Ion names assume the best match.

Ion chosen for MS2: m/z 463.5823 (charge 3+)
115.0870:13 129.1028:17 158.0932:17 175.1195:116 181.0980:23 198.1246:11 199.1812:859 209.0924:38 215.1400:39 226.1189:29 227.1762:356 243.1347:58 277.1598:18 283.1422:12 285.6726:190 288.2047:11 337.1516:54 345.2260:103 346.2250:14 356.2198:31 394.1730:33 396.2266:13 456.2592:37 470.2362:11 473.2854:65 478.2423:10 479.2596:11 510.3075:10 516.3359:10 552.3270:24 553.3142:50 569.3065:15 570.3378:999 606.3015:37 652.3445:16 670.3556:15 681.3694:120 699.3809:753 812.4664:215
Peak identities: y1 = 175.1195, y3 = 478.2423, y5 = 606.3015, b4 = 470.2362, b5 = 569.3065, b6 = 670.3556, y1-NH3 = 158.0932, b6-H2O = 652.3445
Best match: SREPVTLGAW[+15.9949]TR (prob. 0.40)

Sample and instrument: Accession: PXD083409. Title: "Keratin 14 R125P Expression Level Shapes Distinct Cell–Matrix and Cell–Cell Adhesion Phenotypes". Derived from Homo sapiens. Sample conditions: material: integrin adhesion complexes from keratinocytes; time: 72 h culture; extract: DTBP-crosslinked integrin adhesion complex isolation, in-gel trypsin digestion. Digest: trypsin. The experiment used Q Exactive HF as its mass spectrometer.